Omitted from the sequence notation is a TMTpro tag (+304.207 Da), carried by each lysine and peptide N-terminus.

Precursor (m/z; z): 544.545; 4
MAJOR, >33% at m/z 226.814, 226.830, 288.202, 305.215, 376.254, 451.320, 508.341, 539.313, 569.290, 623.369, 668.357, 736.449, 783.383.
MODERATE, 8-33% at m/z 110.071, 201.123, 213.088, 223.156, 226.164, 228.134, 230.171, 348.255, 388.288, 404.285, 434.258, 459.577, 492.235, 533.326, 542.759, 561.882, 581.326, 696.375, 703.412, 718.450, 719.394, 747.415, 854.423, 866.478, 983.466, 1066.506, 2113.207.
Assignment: AYEDAETVTGVINGK (90%)
Modified residues: only the fixed ones
Elemental formula: C83[13C]14H157N19[15N]4O32
Calculated monoisotopic mass: 2174.1716 Da
Backbone bonds with an ion: 8 of 14
Order not shown by the fragments: T7-N13
Identified fragments:
783.383: b4
508.341: y2
539.313: b2
451.320: y1
376.254: b1
305.215: tag ion
668.357: b3
854.423: b5
983.466: b6
1066.506: b7-H2O
348.255: a1
718.450: y4-NH3
226.164: y1 2+

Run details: The proteins underwent trypsin digestion. Which instrument? Orbitrap Fusion Lumos.